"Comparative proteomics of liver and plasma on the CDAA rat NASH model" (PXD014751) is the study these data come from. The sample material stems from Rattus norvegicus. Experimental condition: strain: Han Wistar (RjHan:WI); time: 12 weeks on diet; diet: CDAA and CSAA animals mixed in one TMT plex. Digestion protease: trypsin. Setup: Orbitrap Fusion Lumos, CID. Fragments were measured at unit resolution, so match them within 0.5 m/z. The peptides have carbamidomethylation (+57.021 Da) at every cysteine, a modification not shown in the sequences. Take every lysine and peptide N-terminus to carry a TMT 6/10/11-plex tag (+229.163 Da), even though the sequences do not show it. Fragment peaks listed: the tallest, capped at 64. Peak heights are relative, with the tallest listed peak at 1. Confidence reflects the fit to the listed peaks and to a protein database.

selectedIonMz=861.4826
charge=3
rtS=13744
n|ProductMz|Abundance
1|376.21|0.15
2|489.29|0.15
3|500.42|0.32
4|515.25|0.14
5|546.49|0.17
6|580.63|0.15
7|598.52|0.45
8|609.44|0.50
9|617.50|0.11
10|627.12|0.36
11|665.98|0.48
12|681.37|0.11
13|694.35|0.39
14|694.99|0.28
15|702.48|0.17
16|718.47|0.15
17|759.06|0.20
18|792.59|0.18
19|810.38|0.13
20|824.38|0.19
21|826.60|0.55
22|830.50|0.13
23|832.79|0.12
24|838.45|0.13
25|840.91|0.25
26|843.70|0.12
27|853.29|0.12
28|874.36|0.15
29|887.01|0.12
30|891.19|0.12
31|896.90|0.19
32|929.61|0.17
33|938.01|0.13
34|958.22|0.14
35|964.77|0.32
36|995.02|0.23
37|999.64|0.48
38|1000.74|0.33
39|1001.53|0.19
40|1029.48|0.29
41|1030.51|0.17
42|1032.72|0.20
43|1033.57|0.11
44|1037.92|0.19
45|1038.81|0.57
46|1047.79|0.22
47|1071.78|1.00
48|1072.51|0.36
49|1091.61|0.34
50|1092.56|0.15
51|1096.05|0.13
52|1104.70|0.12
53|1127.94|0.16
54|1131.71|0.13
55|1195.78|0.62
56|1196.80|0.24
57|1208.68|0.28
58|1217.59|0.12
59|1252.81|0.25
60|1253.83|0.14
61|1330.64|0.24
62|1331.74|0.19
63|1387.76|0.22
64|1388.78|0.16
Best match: VSGCDPAIMGIGPVPAITGALK (probable, 90%)
Modified residues: only the fixed ones
Theoretical neutral mass: 2581.4377 Da
Mass error: -4.6 ppm
Backbone bonds with an ion: 11 of 21
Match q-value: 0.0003
Protein: 3-ketoacyl-CoA thiolase, mitochondrial (Acaa2, P13437)
Location: 284-305
Taxon: Rattus norvegicus
Precursor neutral mass: 2581.426 Da
Peptide ends: one end was not made by the enzyme
Annotation: y1 = 376.21 | y2 = 489.29 | y8^2 = 500.42 | y10^2 = 598.52 | b10^2 = 609.44 | y4 = 617.50 | y11^2 = 627.12 | b11^2 = 665.98 | b12^2 = 694.35 | y5 = 718.47 | b14^2 = 792.59 | b15^2 = 840.91 | y8 = 999.64 | y8 iso1 = 1000.74 | b8 = 1029.48 | b8 iso1 = 1030.51 | b20-H2O^2 = 1038.81 | b20^2 = 1047.79 | y21^2 = 1127.94 | y10 = 1195.78 | y10 iso1 = 1196.80 | b10 = 1217.59 | y11 = 1252.81 | y11 iso1 = 1253.83 | b11 = 1330.64 | b11 iso1 = 1331.74 | b12 = 1387.76 | b12 iso1 = 1388.78